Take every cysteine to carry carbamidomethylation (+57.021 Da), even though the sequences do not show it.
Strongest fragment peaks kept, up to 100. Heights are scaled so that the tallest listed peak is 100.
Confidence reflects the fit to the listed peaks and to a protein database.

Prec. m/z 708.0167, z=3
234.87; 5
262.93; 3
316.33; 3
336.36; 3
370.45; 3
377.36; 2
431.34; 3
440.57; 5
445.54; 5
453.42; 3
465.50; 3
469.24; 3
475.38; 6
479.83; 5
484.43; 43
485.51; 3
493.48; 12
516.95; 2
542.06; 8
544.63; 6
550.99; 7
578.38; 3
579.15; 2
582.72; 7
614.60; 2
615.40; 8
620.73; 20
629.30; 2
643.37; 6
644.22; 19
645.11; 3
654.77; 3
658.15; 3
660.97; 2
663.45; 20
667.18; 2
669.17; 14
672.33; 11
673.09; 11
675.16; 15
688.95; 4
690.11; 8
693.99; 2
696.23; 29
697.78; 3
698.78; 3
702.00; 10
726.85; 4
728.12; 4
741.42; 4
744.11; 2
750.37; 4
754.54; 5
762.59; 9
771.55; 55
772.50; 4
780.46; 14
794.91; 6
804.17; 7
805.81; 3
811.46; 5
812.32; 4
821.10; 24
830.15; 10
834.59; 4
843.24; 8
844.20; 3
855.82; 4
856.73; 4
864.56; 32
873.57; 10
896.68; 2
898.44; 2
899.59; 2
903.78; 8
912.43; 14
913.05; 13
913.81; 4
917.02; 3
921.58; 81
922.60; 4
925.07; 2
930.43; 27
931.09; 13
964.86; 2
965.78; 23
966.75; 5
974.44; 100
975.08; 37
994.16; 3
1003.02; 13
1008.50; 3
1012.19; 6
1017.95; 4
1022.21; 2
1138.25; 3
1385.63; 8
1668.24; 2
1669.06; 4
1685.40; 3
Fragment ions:
* 377.36 = b3+
* 493.48 = y8++
* 550.99 = y9++
* 615.40 = y10++
* 620.73 = y16+++
* 663.45 = y11-H2O++
* 669.17 = y17-H2O+++
* 672.33 = y11++
* 675.16 = y17+++
* 702.00 = precursor-H2O+++
* 771.55 = y13-H2O++
* 780.46 = y13++
* 821.10 = y14-H2O++
* 830.15 = y14++
* 864.56 = y15-H2O++
* 873.57 = y15++
* 917.02 = b16++
* 921.58 = y16-H2O++
* 930.43 = y16++
* 974.44 = b17++
* 1003.02 = y17-H2O++
* 1012.19 = y17++
Ranked matches:
#1 VYNSVSENEDASRRPKDR [99%]
Mods: none | Monoisotopic mass: 2121.0199 Da | Precursor error: +3.9 ppm | Protein: Serine protease Do (C8U37_11845, A0A2T5IEH5) | Residues: 86-103 | Measured neutral mass: 2121.028 Da

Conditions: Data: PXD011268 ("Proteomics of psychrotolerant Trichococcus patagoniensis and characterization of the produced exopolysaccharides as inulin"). Organism(s): Trichococcus patagoniensis. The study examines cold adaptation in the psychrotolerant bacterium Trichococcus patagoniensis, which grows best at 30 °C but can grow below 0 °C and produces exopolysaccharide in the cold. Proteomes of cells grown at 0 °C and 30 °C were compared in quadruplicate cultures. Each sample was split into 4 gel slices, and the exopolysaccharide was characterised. Recorded for this sample: strain: DSM 18806T; material: cells; treatment: growth at 0 °C; extract: French press lysate, in-gel tryptic digest; fraction: gel slice b. Proteins were digested with trypsin. Spectra were recorded on LTQ Orbitrap using CID fragmentation. Expect fragment mass errors of up to 0.5 m/z.